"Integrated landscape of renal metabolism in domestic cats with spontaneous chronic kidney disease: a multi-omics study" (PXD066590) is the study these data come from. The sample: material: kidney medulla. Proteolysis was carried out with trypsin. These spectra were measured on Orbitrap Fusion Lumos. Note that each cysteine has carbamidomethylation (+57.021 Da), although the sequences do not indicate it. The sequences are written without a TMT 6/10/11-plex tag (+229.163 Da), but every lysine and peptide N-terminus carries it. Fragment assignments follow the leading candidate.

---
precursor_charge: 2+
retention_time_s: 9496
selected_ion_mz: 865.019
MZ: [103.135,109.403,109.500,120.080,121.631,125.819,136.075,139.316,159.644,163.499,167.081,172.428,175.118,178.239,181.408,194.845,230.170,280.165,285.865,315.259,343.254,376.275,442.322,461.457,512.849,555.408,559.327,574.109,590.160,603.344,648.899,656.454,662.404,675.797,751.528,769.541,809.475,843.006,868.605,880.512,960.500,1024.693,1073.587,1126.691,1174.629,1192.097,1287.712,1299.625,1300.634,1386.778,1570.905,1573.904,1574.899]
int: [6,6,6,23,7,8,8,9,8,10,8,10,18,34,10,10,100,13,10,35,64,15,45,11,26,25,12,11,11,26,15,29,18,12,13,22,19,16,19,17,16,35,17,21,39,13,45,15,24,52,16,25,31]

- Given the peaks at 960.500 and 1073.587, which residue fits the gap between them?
  A residue mass of 113.084, that of leucine or isoleucine (L/I), matches the observed gap of 113.087.

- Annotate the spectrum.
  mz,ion
175.118,y(1)
603.344,y(5)
960.500,y(8)
1073.587,y(9)
1174.629,y(10)
1287.712,y(11)
1386.778,y(12)
343.254,b(1)
442.322,b(2)
555.408,b(3)
656.454,b(4)
769.541,b(5)
868.605,b(6)
1126.691,b(8)
751.528,b(5)-H2O
315.259,a(1)
230.170,cleaved tag

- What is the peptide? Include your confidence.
  IVITIVEEVETVR (very high)